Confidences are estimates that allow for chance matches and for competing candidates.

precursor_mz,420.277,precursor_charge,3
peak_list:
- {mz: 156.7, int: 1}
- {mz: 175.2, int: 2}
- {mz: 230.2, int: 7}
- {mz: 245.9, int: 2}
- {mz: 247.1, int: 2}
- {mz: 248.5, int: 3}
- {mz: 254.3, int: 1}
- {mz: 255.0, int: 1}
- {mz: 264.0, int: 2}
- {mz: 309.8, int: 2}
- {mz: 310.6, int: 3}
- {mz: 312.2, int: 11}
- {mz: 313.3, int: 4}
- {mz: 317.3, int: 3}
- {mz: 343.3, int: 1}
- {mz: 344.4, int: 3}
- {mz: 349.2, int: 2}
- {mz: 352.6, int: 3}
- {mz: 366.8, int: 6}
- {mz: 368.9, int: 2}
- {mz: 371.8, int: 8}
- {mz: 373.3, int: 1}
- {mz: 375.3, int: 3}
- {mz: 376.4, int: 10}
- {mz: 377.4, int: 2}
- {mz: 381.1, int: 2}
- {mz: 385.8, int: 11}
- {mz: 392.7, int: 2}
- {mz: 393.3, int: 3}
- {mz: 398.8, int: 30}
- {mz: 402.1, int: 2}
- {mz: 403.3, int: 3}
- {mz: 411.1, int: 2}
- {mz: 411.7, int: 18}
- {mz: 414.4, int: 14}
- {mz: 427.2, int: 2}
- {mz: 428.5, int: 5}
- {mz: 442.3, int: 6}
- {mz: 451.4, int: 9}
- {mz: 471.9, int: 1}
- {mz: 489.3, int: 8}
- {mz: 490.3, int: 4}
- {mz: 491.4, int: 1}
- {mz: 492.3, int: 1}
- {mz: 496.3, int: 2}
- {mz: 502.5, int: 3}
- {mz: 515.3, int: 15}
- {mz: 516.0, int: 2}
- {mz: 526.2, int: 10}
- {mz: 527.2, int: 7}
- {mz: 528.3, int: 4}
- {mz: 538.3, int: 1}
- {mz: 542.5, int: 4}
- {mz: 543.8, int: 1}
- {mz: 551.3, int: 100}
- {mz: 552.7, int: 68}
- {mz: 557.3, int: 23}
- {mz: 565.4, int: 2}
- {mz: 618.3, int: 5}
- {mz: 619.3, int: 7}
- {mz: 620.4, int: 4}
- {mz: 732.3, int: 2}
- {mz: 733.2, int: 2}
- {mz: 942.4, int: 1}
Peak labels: y4++ 366.8, y1 376.4, y1 iso1 377.4, b5++ 385.8, b6++ 442.3, y2 489.3
Rank 1: [+229.1629]-ALLENIK[+229.1629]
Assignment confidence: 0.20
Competing matches: [+229.1629]-ALLENLK[+229.1629] [0.20]; [+229.1629]-AILENIK[+229.1629] [0.20]; [+229.1629]-SPLLSRK[+229.1629] [0.15]
Observed mass: 1257.809 Da

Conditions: Species of origin: Mus musculus. Sample conditions: material: liver; strain: Collaborative Cross inbred strains (mixed); mixed: 10 Collaborative Cross mice of both sexes plus pooled reference channel. Proteins were digested with trypsin. Instrument and fragmentation method: Orbitrap Fusion Lumos, CID. Fragment masses are of low resolution, good to about 0.5 m/z.